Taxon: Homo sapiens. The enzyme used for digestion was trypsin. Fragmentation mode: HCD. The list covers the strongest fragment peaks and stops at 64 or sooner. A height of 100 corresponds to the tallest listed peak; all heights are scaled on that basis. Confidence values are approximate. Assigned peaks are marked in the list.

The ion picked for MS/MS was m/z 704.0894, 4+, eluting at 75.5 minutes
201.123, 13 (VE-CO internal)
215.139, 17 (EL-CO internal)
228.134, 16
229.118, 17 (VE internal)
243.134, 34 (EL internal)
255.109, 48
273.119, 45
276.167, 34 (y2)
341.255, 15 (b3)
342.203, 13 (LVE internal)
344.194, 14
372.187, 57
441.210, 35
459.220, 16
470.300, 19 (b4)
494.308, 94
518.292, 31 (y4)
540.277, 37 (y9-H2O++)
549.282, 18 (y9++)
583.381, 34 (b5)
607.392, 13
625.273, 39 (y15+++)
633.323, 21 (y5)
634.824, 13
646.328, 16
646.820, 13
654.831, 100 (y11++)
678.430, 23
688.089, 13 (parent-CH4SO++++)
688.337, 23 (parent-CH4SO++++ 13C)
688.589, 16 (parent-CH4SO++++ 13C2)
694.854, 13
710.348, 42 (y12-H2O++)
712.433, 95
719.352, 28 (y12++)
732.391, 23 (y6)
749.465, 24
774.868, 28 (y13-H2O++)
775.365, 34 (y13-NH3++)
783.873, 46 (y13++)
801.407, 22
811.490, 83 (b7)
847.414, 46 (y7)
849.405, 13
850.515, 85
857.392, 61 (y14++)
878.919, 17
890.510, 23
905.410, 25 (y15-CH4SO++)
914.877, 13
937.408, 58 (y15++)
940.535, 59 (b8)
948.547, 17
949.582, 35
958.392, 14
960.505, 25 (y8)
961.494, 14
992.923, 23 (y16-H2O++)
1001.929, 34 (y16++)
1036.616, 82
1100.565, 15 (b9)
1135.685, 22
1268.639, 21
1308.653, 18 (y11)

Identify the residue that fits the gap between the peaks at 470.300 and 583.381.
The spacing comes out at 113.081. That corresponds to leucine or isoleucine (L/I), residue mass 113.084.

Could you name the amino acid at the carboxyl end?
R, arginine.

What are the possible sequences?
  KLVELEVEC(+57.02)M(+15.99)EEPNHLDVDLETR, confident, 99%

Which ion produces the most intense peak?
Peak m/z 654.831 -> y11++: the last 11 residues (PNHLDVDLETR), charge 2+.

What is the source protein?
Chromodomain-helicase-DNA-binding protein 8 (CHD8, Q9HCK8), residues 2292 to 2314.

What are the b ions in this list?
b3, b4, b5, b7, b8 and b9.

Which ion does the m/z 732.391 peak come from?
For m/z 732.391, the assignment is y6: the last 6 residues (VDLETR), charge 1+.